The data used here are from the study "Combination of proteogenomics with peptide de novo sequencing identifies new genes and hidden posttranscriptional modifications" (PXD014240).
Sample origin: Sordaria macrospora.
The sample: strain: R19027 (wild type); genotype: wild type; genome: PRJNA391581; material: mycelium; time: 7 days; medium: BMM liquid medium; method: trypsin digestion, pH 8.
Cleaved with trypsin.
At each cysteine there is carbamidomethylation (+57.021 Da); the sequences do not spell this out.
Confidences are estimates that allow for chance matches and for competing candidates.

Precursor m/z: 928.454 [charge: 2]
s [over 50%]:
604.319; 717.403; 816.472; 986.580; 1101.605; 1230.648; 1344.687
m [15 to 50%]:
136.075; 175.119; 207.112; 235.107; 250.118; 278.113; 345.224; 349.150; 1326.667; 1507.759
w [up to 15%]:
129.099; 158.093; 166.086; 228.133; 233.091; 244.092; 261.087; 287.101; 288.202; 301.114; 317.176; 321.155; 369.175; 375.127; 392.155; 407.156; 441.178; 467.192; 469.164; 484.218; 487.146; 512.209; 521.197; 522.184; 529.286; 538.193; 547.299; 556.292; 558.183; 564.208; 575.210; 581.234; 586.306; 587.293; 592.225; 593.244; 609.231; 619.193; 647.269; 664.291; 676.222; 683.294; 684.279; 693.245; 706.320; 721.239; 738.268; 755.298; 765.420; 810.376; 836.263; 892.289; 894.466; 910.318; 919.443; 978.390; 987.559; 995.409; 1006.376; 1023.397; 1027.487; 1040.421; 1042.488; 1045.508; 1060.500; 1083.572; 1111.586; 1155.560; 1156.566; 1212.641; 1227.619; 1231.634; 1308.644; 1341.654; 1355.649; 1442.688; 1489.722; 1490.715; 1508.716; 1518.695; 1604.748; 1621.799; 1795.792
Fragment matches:
175.119	y1
288.202	y2
345.224	y3
547.299	y4
604.319	y5
717.403	y6
816.472	y7
986.580	y9
1101.605	y10
1230.648	y11
1344.687	y12
1507.759	y13
1621.799	y14
235.107	b2
349.150	b3
512.209	b4
755.298	b6
158.093	y1-NH3
529.286	y4-H2O
587.293	y5-NH3
1212.641	y11-H2O
1326.667	y12-H2O
1490.715	y13-NH3
609.231	b5-NH3
738.268	b6-NH3
910.318	b8-NH3
1023.397	b9-NH3
207.112	a2
321.155	a3
484.218	a4
919.443	parent-H2O++
244.092	internal NE
250.118	internal YN-CO
278.113	internal YN
392.155	internal NYN
407.156	internal YNE
441.178	internal YNY
521.197	internal NYNE
522.184	internal YNED
136.075	imm. Y
Sequence: AYNYNEDGIVLGW[Oxidation]GLR
ID confidence: highly likely, 90%
Chemical formula: C84H122N22O26 | Theoretical neutral mass: 1854.8901 Da | Explained intensity: 84% | Backbone bonds with an ion: 13 of 15 | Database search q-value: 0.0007 | Species: Sordaria macrospora | Neutral mass: 1854.893 Da